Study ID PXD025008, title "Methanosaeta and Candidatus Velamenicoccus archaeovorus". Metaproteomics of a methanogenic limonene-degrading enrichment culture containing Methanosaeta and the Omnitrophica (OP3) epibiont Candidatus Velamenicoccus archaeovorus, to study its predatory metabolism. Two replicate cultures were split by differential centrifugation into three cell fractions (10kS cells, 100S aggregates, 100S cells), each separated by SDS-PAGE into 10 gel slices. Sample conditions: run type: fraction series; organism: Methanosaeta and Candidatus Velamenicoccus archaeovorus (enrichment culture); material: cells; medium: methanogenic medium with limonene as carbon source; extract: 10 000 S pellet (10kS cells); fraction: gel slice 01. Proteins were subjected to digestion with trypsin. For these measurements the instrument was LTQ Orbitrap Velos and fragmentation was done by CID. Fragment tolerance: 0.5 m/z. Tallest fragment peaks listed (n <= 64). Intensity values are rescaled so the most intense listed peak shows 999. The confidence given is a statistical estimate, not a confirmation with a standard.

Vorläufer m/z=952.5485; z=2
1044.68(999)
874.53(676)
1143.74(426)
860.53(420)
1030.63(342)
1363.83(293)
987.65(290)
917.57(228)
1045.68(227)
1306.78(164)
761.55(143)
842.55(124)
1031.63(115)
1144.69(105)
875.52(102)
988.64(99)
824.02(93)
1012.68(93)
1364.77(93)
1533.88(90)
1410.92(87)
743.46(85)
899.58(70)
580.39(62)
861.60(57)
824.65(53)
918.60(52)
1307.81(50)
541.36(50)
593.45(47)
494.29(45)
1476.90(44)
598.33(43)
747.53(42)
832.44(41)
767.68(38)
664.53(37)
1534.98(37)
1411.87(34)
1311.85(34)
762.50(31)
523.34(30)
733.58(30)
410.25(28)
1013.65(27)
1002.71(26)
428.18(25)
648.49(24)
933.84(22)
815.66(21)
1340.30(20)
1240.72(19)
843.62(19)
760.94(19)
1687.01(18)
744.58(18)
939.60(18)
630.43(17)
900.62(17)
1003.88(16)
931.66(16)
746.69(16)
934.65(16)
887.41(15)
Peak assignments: 494.29 y4 | 593.45 y5 | 664.53 y6 | 874.53 y8 | 987.65 y9 | 1044.68 y10 | 1143.74 y11 | 1306.78 y12 | 1363.83 y13 | 1476.90 y14 | 1533.88 y15 | 767.68 y15++ | 824.02 y16++ | 428.18 b5 | 541.36 b6 | 598.33 b7 | 761.55 b8 | 860.53 b9 | 917.57 b10 | 1030.63 b11 | 1240.72 b13 | 1311.85 b14 | 1410.92 b15 | 1687.01 b17 | 410.25 b5-H2O | 523.34 b6-H2O | 580.39 b7-H2O | 743.46 b8-H2O | 842.55 b9-H2O | 899.58 b10-H2O | 1012.68 b11-H2O | 733.58 a8 | 1002.71 a11 | 744.58 b8-H2O isotope | 762.50 b8 isotope | 843.62 b9-H2O isotope | 861.60 b9 isotope | 875.52 y8 isotope | 900.62 b10-H2O isotope | 918.60 b10 isotope | 988.64 y9 isotope | 1031.63 b11 isotope | 1045.68 y10 isotope | 1144.69 y11 isotope | 1307.81 y12 isotope | 1364.77 y13 isotope | 1411.87 b15 isotope | 1534.98 y15 isotope
Peptide matches: {"SAVIGLGYVGLPLAVEFAK": "high"}
PTMs: none
Elemental formula: C91H146N20O24
Intensity explained: 94%
Bonds covered: 13 of 18
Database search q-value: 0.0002
Neutral mass: 1903.082 Da
Residues whose order the peaks leave open: S1-V3, P12-L13, E16-F17, A18-K19